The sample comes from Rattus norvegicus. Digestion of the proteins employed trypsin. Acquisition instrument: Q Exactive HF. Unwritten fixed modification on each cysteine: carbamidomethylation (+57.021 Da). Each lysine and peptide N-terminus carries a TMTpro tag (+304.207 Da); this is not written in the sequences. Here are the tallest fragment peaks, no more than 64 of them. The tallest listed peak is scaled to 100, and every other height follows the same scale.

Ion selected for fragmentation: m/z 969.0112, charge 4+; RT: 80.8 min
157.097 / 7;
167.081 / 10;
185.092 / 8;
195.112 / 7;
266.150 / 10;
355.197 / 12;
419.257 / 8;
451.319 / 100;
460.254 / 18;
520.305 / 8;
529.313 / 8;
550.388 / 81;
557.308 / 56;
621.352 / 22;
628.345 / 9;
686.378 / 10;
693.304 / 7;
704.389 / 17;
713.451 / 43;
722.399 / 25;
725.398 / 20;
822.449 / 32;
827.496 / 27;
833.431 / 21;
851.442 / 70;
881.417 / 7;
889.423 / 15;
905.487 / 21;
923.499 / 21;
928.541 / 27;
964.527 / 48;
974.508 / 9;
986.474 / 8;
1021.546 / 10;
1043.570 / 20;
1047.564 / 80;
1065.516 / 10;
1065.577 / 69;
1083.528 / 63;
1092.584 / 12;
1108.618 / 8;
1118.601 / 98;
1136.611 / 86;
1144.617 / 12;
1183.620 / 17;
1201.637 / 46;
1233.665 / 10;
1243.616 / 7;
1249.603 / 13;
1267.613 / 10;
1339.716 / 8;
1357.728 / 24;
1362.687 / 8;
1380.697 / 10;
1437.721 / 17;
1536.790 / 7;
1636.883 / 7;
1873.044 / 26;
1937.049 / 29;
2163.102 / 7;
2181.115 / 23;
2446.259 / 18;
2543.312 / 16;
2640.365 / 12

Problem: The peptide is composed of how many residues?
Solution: Peptide length = 32 residues.

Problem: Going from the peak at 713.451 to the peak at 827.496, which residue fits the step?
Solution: Subtraction gives 114.045, which matches the residue mass of asparagine (N) (114.043).

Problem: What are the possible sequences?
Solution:
  NTTTELTAPPPPPAPPATCPSLGVGTDTNYVK [firm, 99%]

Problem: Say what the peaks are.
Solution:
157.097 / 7 GV internal;
167.081 / 10 PS-H2O internal;
185.092 / 8 PS internal;
195.112 / 7 PP internal;
266.150 / 10 APP internal;
355.197 / 12 PSLG internal;
419.257 / 8 b1;
451.319 / 100 y1;
460.254 / 18 PPPPA internal;
520.305 / 8 b2;
529.313 / 8 ?;
550.388 / 81 y2;
557.308 / 56 PPPPPA internal;
621.352 / 22 b3;
628.345 / 9 ?;
686.378 / 10 ?;
693.304 / 7 ?;
704.389 / 17 b4-H2O;
713.451 / 43 y3;
722.399 / 25 b4;
725.398 / 20 ?;
822.449 / 32 ?;
827.496 / 27 y4;
833.431 / 21 b5-H2O;
851.442 / 70 b5;
881.417 / 7 ?;
889.423 / 15 ?;
905.487 / 21 ?;
923.499 / 21 ?;
928.541 / 27 y5;
964.527 / 48 b6;
974.508 / 9 ?;
986.474 / 8 ?;
1021.546 / 10 ?;
1043.570 / 20 y6;
1047.564 / 80 b7-H2O;
1065.516 / 10 ?;
1065.577 / 69 b7;
1083.528 / 63 ?;
1092.584 / 12 ?;
1108.618 / 8 a8;
1118.601 / 98 b8-H2O;
1136.611 / 86 b8;
1144.617 / 12 y7;
1183.620 / 17 y8-H2O;
1201.637 / 46 y8;
1233.665 / 10 b9;
1243.616 / 7 ?;
1249.603 / 13 ?;
1267.613 / 10 ?;
1339.716 / 8 y10-H2O;
1357.728 / 24 y10;
1362.687 / 8 ?;
1380.697 / 10 ?;
1437.721 / 17 ?;
1536.790 / 7 ?;
1636.883 / 7 y13-H2O;
1873.044 / 26 ?;
1937.049 / 29 ?;
2163.102 / 7 y18-H2O;
2181.115 / 23 y18;
2446.259 / 18 y21;
2543.312 / 16 y22;
2640.365 / 12 y23